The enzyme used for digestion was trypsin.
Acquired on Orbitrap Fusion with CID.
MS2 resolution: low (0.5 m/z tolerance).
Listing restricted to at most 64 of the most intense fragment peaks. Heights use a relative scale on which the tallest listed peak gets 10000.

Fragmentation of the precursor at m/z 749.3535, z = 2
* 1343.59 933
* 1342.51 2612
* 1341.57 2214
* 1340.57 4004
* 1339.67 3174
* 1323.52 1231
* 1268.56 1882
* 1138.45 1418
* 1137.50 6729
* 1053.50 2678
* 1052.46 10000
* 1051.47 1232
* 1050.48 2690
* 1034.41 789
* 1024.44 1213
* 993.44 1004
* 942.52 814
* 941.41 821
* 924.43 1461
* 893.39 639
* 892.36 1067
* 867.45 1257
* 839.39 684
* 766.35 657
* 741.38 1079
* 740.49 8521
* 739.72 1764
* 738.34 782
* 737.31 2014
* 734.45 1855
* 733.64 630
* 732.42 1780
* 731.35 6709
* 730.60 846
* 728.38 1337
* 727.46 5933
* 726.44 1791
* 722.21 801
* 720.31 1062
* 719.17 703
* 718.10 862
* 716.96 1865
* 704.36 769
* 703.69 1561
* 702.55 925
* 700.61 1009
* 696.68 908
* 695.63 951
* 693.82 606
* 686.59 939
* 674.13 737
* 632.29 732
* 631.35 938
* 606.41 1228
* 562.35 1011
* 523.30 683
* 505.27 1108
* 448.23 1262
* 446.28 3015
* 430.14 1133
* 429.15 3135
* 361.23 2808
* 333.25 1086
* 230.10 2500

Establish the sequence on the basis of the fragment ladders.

Since the precursor at m/z 749.3535 has charge 2+, its neutral mass is 1496.692 Da.

In the y series, reading runs from the C-terminus and begins at water plus a proton (19.018):
y 446.28: +427.26 = an unread stretch
y 631.35: +185.07 = perhaps A + N, or G + Q (order unknown)
y 732.42: +101.07 = T
y 892.36: +159.94 = C(+57.02)
y 993.44: +101.08 = T
y 1050.48: +57.04 = G
y 1137.50: +87.02 = S
From the last y ion to the intact peptide (MH+): 360.20 = M with the terminal +229.16

We read the b series from the N-terminus, starting from a proton (1.007):
b1 361.23: +360.22 = M with the terminal +229.16
b2 448.23: +87.00 = S
b3 505.27: +57.04 = G
b4 606.41: +101.14 = T
b5 766.35: +159.94 = C(+57.02)
b6 867.45: +101.10 = T
b7 924.43: +56.98 = G
b8 1052.46: +128.03 = Q
b 1323.52: +271.06 = perhaps D + R (order unknown)
Step from the final b ion to the whole peptide (MH+ - H2O): 156.17 = R

Partial sequence: (tmt)-MSGTC(cam)TGQ[gap 271.06]R.

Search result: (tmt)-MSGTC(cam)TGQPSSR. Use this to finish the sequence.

PSS weighs 271.117, for the gap of 271.06.
Calculated mass 1496.691 Da; observed 1496.692 Da.

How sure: 99%
Peak annotations:
ion	m/z
b8	1052.46
precursor-H2O²⁺	740.49
y11	1137.50
y4	446.28
b1	361.23
y10	1050.48
b8 13C	1053.50
y7	732.42
b7	924.43
y11 13C	1138.45
b2	448.23
b6	867.45
y10 13C	1051.47
b11	1323.52
b4	606.41
b3	505.27
a1	333.25
y8	892.36
y9	993.44
y6	631.35
b8-H2O	1034.41
a6	839.39
b5	766.35
y8 13C	893.39